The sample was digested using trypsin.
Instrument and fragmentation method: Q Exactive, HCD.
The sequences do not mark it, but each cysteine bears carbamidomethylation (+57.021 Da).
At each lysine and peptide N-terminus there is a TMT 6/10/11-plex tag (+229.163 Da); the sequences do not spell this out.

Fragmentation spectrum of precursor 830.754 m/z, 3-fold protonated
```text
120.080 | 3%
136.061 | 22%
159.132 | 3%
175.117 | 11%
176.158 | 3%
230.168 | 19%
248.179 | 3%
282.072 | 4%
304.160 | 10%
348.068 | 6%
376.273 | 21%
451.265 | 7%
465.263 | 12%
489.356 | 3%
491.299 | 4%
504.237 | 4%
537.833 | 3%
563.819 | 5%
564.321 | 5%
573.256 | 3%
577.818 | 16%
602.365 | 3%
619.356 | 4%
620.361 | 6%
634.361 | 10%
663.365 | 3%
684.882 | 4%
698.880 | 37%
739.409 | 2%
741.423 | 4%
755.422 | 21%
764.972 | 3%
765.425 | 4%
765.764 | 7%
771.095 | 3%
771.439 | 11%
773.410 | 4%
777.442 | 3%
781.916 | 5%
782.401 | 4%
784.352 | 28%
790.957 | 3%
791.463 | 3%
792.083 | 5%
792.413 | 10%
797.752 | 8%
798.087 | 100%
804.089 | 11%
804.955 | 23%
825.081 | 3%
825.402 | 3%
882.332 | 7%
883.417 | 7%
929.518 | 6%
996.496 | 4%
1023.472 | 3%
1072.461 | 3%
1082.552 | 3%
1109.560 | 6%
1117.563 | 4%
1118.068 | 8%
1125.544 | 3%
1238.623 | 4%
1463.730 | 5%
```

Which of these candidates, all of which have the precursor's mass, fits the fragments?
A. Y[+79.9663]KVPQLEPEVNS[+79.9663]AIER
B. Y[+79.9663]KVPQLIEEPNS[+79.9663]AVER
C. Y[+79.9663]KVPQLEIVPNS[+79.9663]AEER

It's C: Y[+79.9663]KVPQLEIVPNS[+79.9663]AEER. Ion types: b and y; matched: 7 for A, 7 for B and 11 for C.

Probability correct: 98%
Annotated peaks: 175.117 y(1), 230.168 cleaved tag, 304.160 y(2), 465.263 b(3)(2+), 504.237 y(4), 573.256 y(5)-98, 577.818 b(5)(2+), 634.361 b(6)(2+), 698.880 b(7)(2+), 755.422 b(8)(2+), 784.352 y(7)-98, 798.087 parent-98(3+), 804.955 b(9)(2+), 882.332 y(7), 883.417 y(8)-98, 929.518 b(3), 996.496 y(9)-98, 1125.544 y(10)-98, 1238.623 y(11)-98, 1463.730 y(13)-98